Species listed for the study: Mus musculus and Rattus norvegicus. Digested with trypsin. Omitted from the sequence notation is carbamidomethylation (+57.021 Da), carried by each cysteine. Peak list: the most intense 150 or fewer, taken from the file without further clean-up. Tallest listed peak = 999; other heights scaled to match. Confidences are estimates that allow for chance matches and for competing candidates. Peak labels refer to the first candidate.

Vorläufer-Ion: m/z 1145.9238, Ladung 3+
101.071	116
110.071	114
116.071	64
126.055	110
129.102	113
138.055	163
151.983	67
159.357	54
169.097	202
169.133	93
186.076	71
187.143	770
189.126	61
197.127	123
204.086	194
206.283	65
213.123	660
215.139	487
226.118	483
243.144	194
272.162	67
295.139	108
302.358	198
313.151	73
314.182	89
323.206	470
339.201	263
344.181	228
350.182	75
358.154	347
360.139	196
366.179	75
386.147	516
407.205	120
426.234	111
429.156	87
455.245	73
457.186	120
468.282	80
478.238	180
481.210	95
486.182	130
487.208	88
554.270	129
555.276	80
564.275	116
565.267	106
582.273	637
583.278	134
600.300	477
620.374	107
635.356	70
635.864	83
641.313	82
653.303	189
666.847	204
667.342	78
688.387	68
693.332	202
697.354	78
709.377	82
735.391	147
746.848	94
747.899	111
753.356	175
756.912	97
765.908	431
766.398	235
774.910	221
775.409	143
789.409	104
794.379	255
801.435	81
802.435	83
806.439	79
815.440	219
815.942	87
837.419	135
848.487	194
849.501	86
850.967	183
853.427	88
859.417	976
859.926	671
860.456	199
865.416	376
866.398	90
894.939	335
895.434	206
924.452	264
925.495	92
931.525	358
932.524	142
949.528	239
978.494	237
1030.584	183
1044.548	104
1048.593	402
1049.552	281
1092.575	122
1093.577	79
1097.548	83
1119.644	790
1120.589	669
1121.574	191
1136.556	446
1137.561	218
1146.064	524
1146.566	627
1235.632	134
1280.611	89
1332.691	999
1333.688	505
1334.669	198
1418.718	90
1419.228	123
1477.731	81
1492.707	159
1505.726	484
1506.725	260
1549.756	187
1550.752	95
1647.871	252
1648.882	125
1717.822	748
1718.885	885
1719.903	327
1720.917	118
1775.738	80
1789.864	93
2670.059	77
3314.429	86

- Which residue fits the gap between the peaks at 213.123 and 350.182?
  The spacing of 137.059 matches histidine (H), whose residue mass is 137.059.

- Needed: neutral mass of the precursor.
  3434.750 Da, the result of (m/z minus 1.00728) times 3.

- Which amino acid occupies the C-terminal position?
  It is proline (P).

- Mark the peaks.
  y1 +P = 116.071, y2 +P = 213.123, y3 +H = 350.182, y4 +G = 407.205, y5 +A = 478.238, y7 +SQ = 693.332, y9 +AT = 865.416, y10 +L = 978.494, y11 +A = 1049.552, y12 +S = 1136.556, y13 +V = 1235.632, y14 +P = 1332.691, y14²⁺ = 666.847, y15 +C = 1492.707, y15²⁺ = 746.848, y16 +G = 1549.756, y18 +PA = 1717.822, y18²⁺ = 859.417, y19²⁺ +A = 894.939, y29²⁺ = 1418.718, b5 = 487.208, b6 +L = 600.300, b7 +P = 697.354, b8 +P = 794.379, b13 = 1334.669, b15²⁺ +LT = 774.910, b16 +V = 1647.871, b17 +A = 1718.885, y6-NH3²⁺ = 295.139, b6-H2O = 582.273, b15-H2O²⁺ = 765.908, b15-NH3²⁺ = 766.398, b16-H2O²⁺ = 815.440, b17-H2O²⁺ = 850.967, b22-NH3²⁺ = 1092.575, internal-AP = 169.097, internal-PV-CO = 169.133, internal-LT-CO = 187.143, internal-PV = 197.127, internal-LT = 215.139, internal-PQ = 226.118, internal-TVA = 272.162, internal-SPQ = 313.151, internal-PPK = 323.206, internal-PQL = 339.201, internal-PAGC = 386.147, internal-SPQL = 426.234, internal-PVSAL = 468.282, internal-PPKPSI = 620.374, imm Q = 101.071, imm H = 110.071, b6-H2O isotope = 583.278, y14²⁺ isotope = 667.342, b15²⁺ isotope = 775.409, b16-H2O²⁺ isotope = 815.942, y18²⁺ isotope = 859.926, y19²⁺ isotope = 895.434, y12 isotope = 1137.561, y14 isotope = 1333.688, y29²⁺ isotope = 1419.228, y16 isotope = 1550.752, b16 isotope = 1648.882, b17 isotope = 1719.903, b17 2nd isotope = 1720.917

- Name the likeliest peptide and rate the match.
  * SSSPQLPPKPSIDLTVAPAGCPVSALATSQAGHPP - 99%